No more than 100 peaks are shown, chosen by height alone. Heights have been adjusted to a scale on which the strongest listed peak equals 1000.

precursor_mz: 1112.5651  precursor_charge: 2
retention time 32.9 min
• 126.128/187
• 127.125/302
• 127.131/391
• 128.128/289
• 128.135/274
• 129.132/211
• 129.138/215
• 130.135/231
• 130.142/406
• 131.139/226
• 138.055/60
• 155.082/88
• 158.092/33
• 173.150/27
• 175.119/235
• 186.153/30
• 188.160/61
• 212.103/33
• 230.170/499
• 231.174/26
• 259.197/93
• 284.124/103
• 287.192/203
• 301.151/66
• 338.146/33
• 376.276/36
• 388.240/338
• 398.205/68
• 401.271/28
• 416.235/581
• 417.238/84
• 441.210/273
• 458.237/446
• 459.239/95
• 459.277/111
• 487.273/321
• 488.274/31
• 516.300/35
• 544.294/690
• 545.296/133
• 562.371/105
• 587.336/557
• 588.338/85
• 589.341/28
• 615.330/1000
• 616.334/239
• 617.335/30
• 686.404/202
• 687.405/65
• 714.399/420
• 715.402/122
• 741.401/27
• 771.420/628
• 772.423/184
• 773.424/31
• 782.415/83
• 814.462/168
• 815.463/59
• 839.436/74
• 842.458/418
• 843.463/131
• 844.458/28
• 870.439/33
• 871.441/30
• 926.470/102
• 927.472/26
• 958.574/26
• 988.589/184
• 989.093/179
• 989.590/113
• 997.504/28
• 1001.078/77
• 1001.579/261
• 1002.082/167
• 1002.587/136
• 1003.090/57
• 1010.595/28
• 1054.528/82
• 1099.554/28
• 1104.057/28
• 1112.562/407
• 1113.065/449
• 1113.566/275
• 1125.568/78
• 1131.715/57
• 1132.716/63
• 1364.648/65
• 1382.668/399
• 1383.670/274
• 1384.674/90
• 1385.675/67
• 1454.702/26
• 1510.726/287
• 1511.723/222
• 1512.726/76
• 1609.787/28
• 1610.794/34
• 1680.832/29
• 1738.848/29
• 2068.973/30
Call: [TMT6plex]-GEAGAVGAP[Oxidation]GSAGASGPGGLPGER
Assignment confidence: moderate, 75%
Other contenders: something else - very low, 25%
Peaks accounted for: 175.119 is y1 | 458.237 is y4 | 782.415 is y8 | 839.436 is y9 | 926.470 is y10 | 997.504 is y11 | 1054.528 is y12 | 1125.568 is y13 | 1382.668 is y16 | 1510.726 is y18 | 1609.787 is y19 | 1680.832 is y20 | 287.192 is b1 | 416.235 is b2 | 487.273 is b3 | 544.294 is b4 | 615.330 is b5 | 714.399 is b6 | 771.420 is b7 | 842.458 is b8 | 1099.554 is b11 | 158.092 is y1-NH3 | 441.210 is y4-NH3 | 1364.648 is y16-H2O | 259.197 is a1 | 388.240 is a2 | 459.277 is a3 | 516.300 is a4 | 587.336 is a5 | 686.404 is a6 | 814.462 is a8 | 1104.057 is precursor-NH3^2+ | 1112.562 is precursor^2+ | 155.082 is internal GP | 212.103 is internal GPG | 284.124 is internal PGE | 230.170 is tag ion | 126.128 is reporter ion | 127.125 is reporter ion | 127.131 is reporter ion | 128.128 is reporter ion | 128.135 is reporter ion | 129.132 is reporter ion | 129.138 is reporter ion | 130.135 is reporter ion | 130.142 is reporter ion | 131.139 is reporter ion | 231.174 is tag ion M+1 | 417.238 is b2 M+1 | 459.239 is y4 M+1 | 488.274 is b3 M+1 | 545.296 is b4 M+1 | 588.338 is a5 M+1 | 589.341 is a5 M+2 | 616.334 is b5 M+1 | 617.335 is b5 M+2 | 687.405 is a6 M+1 | 715.402 is b6 M+1 | 772.423 is b7 M+1 | 773.424 is b7 M+2 | 815.463 is a8 M+1 | 843.463 is b8 M+1 | 927.472 is y10 M+1 | 1113.065 is precursor^2+ M+1 | 1113.566 is precursor^2+ M+2 | 1383.670 is y16 M+1 | 1384.674 is y16 M+2 | 1385.675 is y16 M+3 | 1511.723 is y18 M+1 | 1512.726 is y18 M+2 | 1610.794 is y19 M+1

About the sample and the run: The sample comes from Mus musculus. Recorded for this sample: strain: C57BL/6 background; material: tibialis anterior muscle; health: mixed: healthy and Duchenne muscular dystrophy models; time: 16 weeks of age; multiplexed genotypes: wild type, mdx, mdx52 (3 mice each); fraction: IEF fraction 47. Digestion: trypsin. Run on Q Exactive, fragmented with HCD.